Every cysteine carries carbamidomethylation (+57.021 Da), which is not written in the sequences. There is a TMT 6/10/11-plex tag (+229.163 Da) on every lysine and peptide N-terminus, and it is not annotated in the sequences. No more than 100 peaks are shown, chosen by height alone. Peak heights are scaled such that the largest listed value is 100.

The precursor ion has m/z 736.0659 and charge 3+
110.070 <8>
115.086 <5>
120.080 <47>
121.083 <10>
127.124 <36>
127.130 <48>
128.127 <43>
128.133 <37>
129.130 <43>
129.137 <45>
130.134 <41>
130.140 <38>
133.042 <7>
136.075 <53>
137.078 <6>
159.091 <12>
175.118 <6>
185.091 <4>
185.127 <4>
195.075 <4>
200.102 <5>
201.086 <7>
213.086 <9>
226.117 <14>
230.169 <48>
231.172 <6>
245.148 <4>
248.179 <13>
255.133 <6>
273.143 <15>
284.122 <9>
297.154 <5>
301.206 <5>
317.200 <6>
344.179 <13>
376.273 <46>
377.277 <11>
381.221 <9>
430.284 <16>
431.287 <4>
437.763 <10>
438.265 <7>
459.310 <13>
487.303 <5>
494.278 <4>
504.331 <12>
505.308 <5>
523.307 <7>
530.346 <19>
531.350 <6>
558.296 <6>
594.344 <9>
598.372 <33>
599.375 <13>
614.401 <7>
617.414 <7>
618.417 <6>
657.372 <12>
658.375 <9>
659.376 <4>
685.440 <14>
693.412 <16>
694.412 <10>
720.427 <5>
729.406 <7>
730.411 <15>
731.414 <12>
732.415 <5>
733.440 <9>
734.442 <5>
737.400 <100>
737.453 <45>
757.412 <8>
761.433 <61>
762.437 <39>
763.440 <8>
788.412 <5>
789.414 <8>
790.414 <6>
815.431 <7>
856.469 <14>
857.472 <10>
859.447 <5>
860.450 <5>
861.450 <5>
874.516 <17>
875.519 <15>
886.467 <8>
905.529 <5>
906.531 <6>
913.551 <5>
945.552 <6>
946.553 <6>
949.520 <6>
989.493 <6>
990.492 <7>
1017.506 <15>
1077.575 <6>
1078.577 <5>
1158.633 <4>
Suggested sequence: QVAEMAECIGSALIQK
Match confidence: 90%
Also possible: none found
Chemical formula: C89[13C]8H166N22[15N]2O29S2
Precursor error: -6.5 ppm
Intensity explained: 35%
Cleavages seen: 6 of 15
Precursor neutral mass: 2205.176 Da
Explained peaks: 127.124 reporter ion, 127.130 reporter ion, 128.127 reporter ion, 128.133 reporter ion, 129.130 reporter ion, 129.137 reporter ion, 130.134 reporter ion, 130.140 reporter ion, 133.042 imm(C(cam)), 230.169 tag ion, 231.172 tag ion isotope, 376.273 y1, 377.277 y1 isotope, 487.303 y2-NH3, 504.331 y2, 617.414 y3, 618.417 y3 isotope, 657.372 b4, 658.375 b4 isotope, 659.376 b4 2nd isotope, 788.412 b5, 859.447 b6, 860.450 b6 isotope, 861.450 b6 2nd isotope

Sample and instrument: Digestion of the proteins employed trypsin. Fragmentation | HCD.